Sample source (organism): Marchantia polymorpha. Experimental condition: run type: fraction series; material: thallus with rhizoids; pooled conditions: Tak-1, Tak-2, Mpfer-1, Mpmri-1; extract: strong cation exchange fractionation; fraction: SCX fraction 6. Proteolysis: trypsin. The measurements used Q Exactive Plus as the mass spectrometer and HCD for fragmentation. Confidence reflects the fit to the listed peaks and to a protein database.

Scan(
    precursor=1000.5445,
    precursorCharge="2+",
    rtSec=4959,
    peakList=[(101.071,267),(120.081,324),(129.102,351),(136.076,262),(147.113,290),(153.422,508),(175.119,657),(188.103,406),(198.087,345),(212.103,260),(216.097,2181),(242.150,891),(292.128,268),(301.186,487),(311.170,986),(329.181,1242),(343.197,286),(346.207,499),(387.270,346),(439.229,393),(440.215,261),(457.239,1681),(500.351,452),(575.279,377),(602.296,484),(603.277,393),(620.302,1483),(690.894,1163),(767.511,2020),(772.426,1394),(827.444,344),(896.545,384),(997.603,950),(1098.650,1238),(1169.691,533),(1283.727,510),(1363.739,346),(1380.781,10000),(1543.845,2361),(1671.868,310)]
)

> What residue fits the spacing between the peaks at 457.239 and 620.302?
The interval measures 163.063 and matches tyrosine (Y), residue mass 163.063.

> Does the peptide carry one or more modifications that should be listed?
None to report.

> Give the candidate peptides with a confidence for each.
- NTLQYPNATTEPGILIVR (prob. 99%)

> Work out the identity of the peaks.
101.07 (imm(Q)); 136.08 (imm(Y)); 175.12 (y_1); 188.10 (a_2); 198.09 (b_2-18); 212.10 (internal PN); 216.10 (b_2); 242.15 (internal LQ); 292.13 (internal QY); 301.19 (a_3); 311.17 (b_3-18); 329.18 (b_3); 343.20 (internal TLQ); 387.27 (y_3); 439.23 (b_4-18); 440.22 (b_4-17); 457.24 (b_4); 500.35 (y_4); 602.30 (b_5-18); 603.28 (b_5-17); 620.30 (b_5); 690.89 (y_13^2); 767.51 (y_7); 772.43 (y_14^2); 827.44 (y_15-18^2); 997.60 (y_9); 1098.65 (y_10); 1169.69 (y_11); 1283.73 (y_12); 1380.78 (y_13); 1543.85 (y_14)

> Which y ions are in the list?
y1, y3, y4, y7, y9, y10, y11, y12, y13 and y14.

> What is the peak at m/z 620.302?
The peak at m/z 620.302 comes from b_5, that is, the first 5 residues (NTLQY), charge 1+.

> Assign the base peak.
m/z: 1380.781 | Ion: y_13 | Description: the last 13 residues (PNATTEPGILIVR), charge 1+